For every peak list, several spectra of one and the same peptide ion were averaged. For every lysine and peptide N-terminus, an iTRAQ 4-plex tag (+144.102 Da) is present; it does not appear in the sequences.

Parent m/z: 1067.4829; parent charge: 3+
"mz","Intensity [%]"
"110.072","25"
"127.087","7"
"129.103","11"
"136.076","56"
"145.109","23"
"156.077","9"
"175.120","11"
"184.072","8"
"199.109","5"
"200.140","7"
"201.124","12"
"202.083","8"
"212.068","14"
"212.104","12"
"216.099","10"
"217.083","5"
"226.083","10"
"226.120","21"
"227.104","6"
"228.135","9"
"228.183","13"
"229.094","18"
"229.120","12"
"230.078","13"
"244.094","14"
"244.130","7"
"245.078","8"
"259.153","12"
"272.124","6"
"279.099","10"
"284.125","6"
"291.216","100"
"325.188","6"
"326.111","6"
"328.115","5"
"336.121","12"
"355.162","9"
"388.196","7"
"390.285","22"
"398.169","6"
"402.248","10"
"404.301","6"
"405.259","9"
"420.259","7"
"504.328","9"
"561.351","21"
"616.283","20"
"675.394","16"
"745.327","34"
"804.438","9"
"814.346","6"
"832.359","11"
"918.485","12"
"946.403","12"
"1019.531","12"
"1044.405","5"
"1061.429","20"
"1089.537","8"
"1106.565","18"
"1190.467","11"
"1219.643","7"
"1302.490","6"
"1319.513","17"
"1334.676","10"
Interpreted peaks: 291.216 [y1], 390.285 [y2], 504.328 [y3], 561.351 [y4], 675.394 [y5], 804.438 [y6], 918.485 [y7], 1019.531 [y8], 1106.565 [y9], 1219.643 [y10], 1334.676 [y11], 259.153 [b1], 388.196 [b2], 616.283 [b4], 745.327 [b5], 832.359 [b6], 946.403 [b7], 1061.429 [b8], 1190.467 [b9], 1319.513 [b10], 1089.537 [y9-NH3], 814.346 [b6-H2O], 1044.405 [b8-NH3], 1302.490 [b10-NH3], 184.072 [internal SN-H2O], 201.124 [internal LS], 202.083 [internal SN], 216.099 [internal TN], 217.083 [internal ES], 226.083 [internal EN-H2O], 229.094 [internal NN], 229.120 [internal ID], 230.078 [internal ND], 244.094 [internal EN], 245.078 [internal DE], 272.124 [internal DGV], 279.099 [internal YD], 336.121 [internal YDG], 136.076 [Y immonium], 145.109 [intact tag]
Peptide: NENNESNDEEYDGVIDLSTNENGNVK, probability 0.99
PTMs: only the fixed ones
Chemical formula: C124[13C]6H202N36[15N]2O56
Theoretical neutral mass: 3199.4269 Da
Matched intensity: 74%
Bonds covered: 20 of 25
Residues whose order the peaks leave open: Y11-I15

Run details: Source species: Plasmodium falciparum. Method used for fragmentation: HCD.